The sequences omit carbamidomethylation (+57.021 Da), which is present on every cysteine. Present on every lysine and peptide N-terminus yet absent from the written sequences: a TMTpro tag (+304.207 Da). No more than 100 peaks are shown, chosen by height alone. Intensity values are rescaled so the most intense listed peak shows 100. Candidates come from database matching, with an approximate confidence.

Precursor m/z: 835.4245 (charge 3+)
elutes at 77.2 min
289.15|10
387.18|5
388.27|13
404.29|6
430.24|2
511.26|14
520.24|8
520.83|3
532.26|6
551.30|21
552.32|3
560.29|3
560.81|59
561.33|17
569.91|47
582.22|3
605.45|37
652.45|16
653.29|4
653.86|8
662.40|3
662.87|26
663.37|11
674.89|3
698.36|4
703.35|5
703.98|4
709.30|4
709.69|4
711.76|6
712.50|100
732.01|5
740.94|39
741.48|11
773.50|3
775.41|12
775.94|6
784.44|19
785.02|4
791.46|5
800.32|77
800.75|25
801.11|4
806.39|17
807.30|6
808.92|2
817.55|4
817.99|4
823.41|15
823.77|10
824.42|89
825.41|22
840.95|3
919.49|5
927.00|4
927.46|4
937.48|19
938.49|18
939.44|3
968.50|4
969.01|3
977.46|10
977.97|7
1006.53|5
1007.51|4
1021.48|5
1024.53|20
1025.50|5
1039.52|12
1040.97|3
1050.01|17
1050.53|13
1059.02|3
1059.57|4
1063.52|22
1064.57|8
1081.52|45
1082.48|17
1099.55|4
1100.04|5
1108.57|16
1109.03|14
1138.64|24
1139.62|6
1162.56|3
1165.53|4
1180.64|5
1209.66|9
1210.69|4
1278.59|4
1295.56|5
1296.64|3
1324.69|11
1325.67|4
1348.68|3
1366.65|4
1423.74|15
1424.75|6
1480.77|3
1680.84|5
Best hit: VQDGSFTVADVGSLN(deam)GTYVNR, 98%
PTMs: deamidation on N15
Molecular formula: C102[13C]7H171N27[15N]2O38
Theoretical neutral mass: 2503.2515 Da
Precursor error: +0.1 ppm
Explained intensity: 66%
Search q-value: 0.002
Precursor neutral mass: 2503.252 Da
Order not fixed by the main ion series: Q2-S5, F6-T7, N20-R21
Fragment assignments: [(289.15, "y2"), (388.27, "y3"), (404.29, "b1"), (520.24, "b7++"), (551.30, "y4"), (552.32, "y4 M+1"), (569.91, "b8++"), (605.45, "b9++"), (652.45, "y5"), (653.29, "y5 M+1"), (653.86, "b10-H2O++"), (662.87, "b10++"), (674.89, "y13-H2O++"), (703.35, "b11-H2O++"), (709.30, "y6"), (712.50, "b11++"), (740.94, "b12++"), (773.50, "b5-H2O"), (791.46, "b5"), (806.39, "y7-H2O"), (807.30, "y7-H2O M+1"), (824.42, "y7"), (825.41, "y7 M+1"), (840.95, "b14++"), (919.49, "y8-H2O"), (927.00, "b16++"), (937.48, "y8"), (968.50, "b17-H2O++"), (977.46, "b17++"), (1006.53, "y9-H2O"), (1024.53, "y9"), (1025.50, "y9 M+1"), (1039.52, "b7"), (1050.01, "b18-H2O++"), (1059.02, "b18++"), (1063.52, "y10-H2O"), (1064.57, "y10-H2O M+1"), (1081.52, "y10"), (1082.48, "y10 M+1"), (1099.55, "b19-H2O++"), (1108.57, "b19++"), (1138.64, "b8"), (1139.62, "b8 M+1"), (1162.56, "y11-H2O"), (1180.64, "y11"), (1209.66, "b9"), (1210.69, "b9 M+1"), (1278.59, "y12-NH3"), (1295.56, "y12"), (1296.64, "y12 M+1"), (1324.69, "b10"), (1325.67, "b10 M+1"), (1348.68, "y13-H2O"), (1366.65, "y13"), (1423.74, "b11"), (1424.75, "b11 M+1"), (1480.77, "b12"), (1680.84, "b14")]

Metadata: Sample species: Streptomyces formicae. The proteins had been digested by trypsin. Spectra from Orbitrap Eclipse, fragmentation method CID. Low-resolution MS/MS; allow 0.5 m/z on fragment masses.